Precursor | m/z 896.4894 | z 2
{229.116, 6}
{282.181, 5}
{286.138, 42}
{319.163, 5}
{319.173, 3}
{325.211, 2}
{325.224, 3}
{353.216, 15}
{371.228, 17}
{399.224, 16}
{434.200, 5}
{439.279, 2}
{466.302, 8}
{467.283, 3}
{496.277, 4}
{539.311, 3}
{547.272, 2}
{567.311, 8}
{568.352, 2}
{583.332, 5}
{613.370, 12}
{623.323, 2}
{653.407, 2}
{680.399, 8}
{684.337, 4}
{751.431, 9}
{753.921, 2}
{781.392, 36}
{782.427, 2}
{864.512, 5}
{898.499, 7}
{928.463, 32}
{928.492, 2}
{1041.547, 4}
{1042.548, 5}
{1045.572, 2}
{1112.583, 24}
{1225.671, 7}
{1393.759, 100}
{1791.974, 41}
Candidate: DLGIPAIAIFPHIDGSR
Assignment confidence: 99%
Mods: none; Elemental formula: C82H130N22O23; Monoisotopic mass: 1790.9679 Da; Precursor mass error: -2.0 ppm; Share of listed intensity explained: 91%; Backbone bonds with an ion: 12 of 16; Protein: Delta-aminolevulinic acid dehydratase (CCNA_01409, A0A0H3C809); Organism: Caulobacter vibrioides; Precursor neutral mass: 1790.964 Da; Order not shown by the fragments: D1-L2, H12-I13, G15-R17
Explained peaks: 229.12 b2, 282.18 internal IPA, 286.14 b3, 319.17 y3, 353.22 internal PAIA, 371.23 a4, 399.22 b4, 434.20 y4, 466.30 internal PAIAI, 496.28 b5, 567.31 b6, 613.37 internal PAIAIF, 680.40 b7, 684.34 y6, 751.43 b8, 753.92 y14++, 781.39 y7, 782.43 y15++, 864.51 b9, 928.46 y8, 1041.55 y9, 1042.55 y9 isotope, 1112.58 y10, 1225.67 y11, 1393.76 y13, 1791.97 prec

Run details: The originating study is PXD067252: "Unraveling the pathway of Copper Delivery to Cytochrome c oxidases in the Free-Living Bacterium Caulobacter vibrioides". Sample source (organism): Caulobacter vibrioides NA1000. The protease used was trypsin. Analysis was carried out on timsTOF Pro.